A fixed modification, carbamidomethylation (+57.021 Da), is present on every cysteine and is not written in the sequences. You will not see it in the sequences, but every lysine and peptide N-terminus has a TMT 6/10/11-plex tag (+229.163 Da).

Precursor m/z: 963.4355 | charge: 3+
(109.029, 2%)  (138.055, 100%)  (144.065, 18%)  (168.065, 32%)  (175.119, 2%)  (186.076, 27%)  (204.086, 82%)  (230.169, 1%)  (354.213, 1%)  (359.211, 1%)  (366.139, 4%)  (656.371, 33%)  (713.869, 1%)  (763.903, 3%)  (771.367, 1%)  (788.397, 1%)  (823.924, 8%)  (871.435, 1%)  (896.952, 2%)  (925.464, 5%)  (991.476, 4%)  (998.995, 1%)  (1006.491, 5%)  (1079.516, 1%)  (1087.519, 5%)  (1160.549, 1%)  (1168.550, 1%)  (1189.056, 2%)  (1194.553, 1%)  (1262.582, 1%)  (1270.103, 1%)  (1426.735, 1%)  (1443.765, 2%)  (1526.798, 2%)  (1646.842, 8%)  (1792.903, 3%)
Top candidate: EN(+1444.53)ISDPTSPVR
Posterior probability: 90%
Modifications: an N-glycan of composition HexNAc4Hex3Fuc1 on N2; Elemental formula: C114[13C]4H195N20[15N]O61; Matched intensity: 93%; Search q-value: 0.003; Neutral mass: 2887.285 Da
Fragment annotation:
138.06,HexNAc fragment
144.07,HexNAc fragment
168.07,HexNAc-2H2O
175.12,y1
186.08,HexNAc-H2O
204.09,HexNAc
230.17,whole tag
354.21,y3-NH3
359.21,b1
366.14,HexHexNAc
656.37,y6
771.37,b5-NH3
788.40,b5
823.92,Y1^2
896.95,Y1+Fuc^2
925.46,Y2^2
1006.49,Y3^2
1087.52,Y4^2
1168.55,Y5^2
1443.77,Y0
1646.84,Y1
1792.90,Y1+Fuc

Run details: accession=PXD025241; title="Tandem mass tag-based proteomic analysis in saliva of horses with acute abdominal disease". The sample was prepared from Equus caballus. Experimental condition: material: saliva; mixed conditions: acute abdominal disease and healthy horses with pooled internal standard. Digestion enzyme: trypsin. What were the spectra measured on? Q Exactive Plus.